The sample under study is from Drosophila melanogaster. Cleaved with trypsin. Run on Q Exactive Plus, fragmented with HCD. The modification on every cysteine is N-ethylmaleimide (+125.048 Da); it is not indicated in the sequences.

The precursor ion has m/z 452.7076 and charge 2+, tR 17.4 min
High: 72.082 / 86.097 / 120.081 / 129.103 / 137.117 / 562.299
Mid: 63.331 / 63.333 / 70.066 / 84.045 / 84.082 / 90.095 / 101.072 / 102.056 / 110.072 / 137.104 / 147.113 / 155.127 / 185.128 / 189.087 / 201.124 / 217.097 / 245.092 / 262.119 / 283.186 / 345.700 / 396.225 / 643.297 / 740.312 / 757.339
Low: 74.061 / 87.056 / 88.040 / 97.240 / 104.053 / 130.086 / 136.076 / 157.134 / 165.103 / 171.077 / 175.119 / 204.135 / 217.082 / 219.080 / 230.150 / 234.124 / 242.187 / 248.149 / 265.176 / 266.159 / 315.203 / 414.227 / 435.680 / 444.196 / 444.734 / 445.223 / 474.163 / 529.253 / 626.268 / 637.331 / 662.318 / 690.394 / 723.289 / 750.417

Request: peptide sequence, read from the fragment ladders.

In neutral form, the 2+ precursor at m/z 452.7076 has a mass of 903.401 Da.

y series from the C-terminal end, starting value H2O + H+ (19.018):
y1 155.127: +136.109 = K(+8.01)
y2 283.186: +128.059 = Q
y3 414.227: +131.041 = M
y4 529.253: +115.026 = D
y5 643.297: +114.044 = N
y6 757.339: +114.042 = N
Intact peptide (MH+) less the final y ion: 147.07 = F

It matches FNNDMQK(+8), which is 903.400 Da by calculation.

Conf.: 99%
Ion assignments: [(155.127, "y1"), (283.186, "y2"), (414.227, "y3"), (529.253, "y4"), (643.297, "y5"), (757.339, "y6"), (262.119, "b2"), (137.117, "y1-H2O"), (265.176, "y2-H2O"), (266.159, "y2-NH3"), (626.268, "y5-NH3"), (740.312, "y6-NH3"), (245.092, "b2-NH3"), (474.163, "b4-NH3"), (234.124, "a2"), (444.196, "precursor-NH3^2"), (84.045, "immonium Q-NH3"), (87.056, "immonium N"), (88.040, "immonium D"), (101.072, "immonium Q"), (104.053, "immonium M"), (120.081, "immonium F")]